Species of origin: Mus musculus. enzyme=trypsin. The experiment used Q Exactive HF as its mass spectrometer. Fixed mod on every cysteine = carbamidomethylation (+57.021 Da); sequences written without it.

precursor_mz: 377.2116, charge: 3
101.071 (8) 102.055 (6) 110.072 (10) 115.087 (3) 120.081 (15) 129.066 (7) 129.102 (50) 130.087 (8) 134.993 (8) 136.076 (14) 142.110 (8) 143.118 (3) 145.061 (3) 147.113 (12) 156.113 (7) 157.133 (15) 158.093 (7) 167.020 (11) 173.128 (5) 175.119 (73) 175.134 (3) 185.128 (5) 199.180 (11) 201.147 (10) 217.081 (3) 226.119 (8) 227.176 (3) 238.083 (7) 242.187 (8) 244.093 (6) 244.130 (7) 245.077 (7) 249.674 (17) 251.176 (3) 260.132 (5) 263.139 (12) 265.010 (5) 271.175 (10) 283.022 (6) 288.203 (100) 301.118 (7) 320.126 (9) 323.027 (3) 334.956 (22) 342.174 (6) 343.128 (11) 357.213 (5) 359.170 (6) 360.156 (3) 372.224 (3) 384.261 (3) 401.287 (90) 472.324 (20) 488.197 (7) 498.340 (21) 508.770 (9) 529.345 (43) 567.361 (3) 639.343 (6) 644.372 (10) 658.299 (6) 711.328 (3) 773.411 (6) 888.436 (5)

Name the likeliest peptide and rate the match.
LKDEN(+0.98)GALIR - 99%

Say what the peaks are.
[(101.071, "GA-CO internal"), (102.055, "imm E"), (129.066, "GA internal"), (157.133, "AL-CO internal"), (158.093, "y1-NH3"), (175.119, "y1"), (185.128, "AL internal"), (199.180, "LI-CO internal"), (201.147, "y3²⁺"), (217.081, "DE-CO internal"), (227.176, "LI internal"), (242.187, "b2"), (244.093, "N(+0.98)GA internal"), (244.130, "KD internal"), (245.077, "DE internal"), (271.175, "y2-NH3"), (288.203, "y2"), (357.213, "b3"), (384.261, "y3-NH3"), (401.287, "y3"), (472.324, "y4"), (488.197, "KDEN(+0.98) internal"), (508.770, "y9²⁺"), (529.345, "y5"), (644.372, "y6"), (658.299, "b6"), (711.328, "b7-H2O"), (773.411, "y7"), (888.436, "y8")]